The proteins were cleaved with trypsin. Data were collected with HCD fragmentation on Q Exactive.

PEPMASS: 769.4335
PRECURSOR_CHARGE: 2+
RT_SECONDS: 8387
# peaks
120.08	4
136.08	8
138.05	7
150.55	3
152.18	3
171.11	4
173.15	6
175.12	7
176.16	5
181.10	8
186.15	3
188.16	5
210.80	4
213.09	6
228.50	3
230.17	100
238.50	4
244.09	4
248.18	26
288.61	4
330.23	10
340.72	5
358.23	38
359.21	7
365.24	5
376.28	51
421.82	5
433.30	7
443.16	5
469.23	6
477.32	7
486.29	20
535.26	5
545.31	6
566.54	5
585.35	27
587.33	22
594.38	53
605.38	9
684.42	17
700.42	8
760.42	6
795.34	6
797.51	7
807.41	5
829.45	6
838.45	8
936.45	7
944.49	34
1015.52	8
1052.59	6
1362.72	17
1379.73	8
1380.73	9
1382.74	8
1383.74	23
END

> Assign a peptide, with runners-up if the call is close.
(tmt)-QQTLEDAFK(tmt) (99%)

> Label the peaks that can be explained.
376.28 y1, 594.38 y3, 838.45 y5, 358.23 b1, 486.29 b2, 587.33 b3, 700.42 b4, 944.49 b6, 1015.52 b7, 330.23 a1, 760.42 precursor-18^2, 120.08 imm F, 230.17 intact tag

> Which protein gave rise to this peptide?
WD repeat- and FYVE domain-containing protein 4 (WDFY4, Q6ZS81), residues 2134 to 2142.